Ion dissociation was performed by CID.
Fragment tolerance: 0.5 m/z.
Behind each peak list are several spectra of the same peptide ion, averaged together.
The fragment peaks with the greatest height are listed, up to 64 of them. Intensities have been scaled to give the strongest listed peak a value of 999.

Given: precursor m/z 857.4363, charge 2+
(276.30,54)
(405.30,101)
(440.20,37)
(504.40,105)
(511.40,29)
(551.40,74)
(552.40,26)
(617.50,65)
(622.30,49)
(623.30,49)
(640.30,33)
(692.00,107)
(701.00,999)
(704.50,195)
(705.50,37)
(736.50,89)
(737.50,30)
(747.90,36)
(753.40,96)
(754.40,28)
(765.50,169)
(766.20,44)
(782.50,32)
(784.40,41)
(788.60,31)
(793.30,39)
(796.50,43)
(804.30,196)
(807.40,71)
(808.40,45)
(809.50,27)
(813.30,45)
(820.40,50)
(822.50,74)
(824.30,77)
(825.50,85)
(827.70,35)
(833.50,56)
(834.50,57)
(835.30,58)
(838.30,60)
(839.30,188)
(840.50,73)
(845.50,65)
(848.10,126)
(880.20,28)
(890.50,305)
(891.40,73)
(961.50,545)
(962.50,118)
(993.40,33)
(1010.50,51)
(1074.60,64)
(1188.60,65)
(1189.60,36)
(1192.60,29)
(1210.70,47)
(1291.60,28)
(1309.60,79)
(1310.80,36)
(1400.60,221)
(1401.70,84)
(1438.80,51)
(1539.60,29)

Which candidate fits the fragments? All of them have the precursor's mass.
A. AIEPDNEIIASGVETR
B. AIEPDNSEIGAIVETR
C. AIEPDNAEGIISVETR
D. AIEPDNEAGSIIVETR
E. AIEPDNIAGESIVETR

E; AIEPDNIAGESIVETR. Matches (b and y ions) = 13 for A, 14 for B, 16 for C, 15 for D and 21 for E.

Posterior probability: 0.99
Annotated peaks: 276.30 -> y2, 405.30 -> y3, 504.40 -> y4, 617.50 -> y5, 622.30 -> b6-H2O, 640.30 -> b6, 692.00 -> y13-H2O^2, 701.00 -> y13^2, 704.50 -> y6, 705.50 -> y6+i, 736.50 -> b7-NH3, 737.50 -> b7-NH3+i, 753.40 -> b7, 754.40 -> b7+i, 765.50 -> y14^2, 796.50 -> a8, 807.40 -> b8-NH3, 808.40 -> b8-NH3+i, 824.30 -> b8, 833.50 -> y7, 848.10 -> precursor-H2O^2, 890.50 -> y8, 891.40 -> y8+i, 961.50 -> y9, 962.50 -> y9+i, 993.40 -> b10-NH3, 1010.50 -> b10, 1074.60 -> y10, 1188.60 -> y11, 1189.60 -> y11+i, 1192.60 -> b12-H2O, 1210.70 -> b12, 1291.60 -> b13-H2O, 1309.60 -> b13, 1400.60 -> y13, 1401.70 -> y13+i, 1438.80 -> b14, 1539.60 -> b15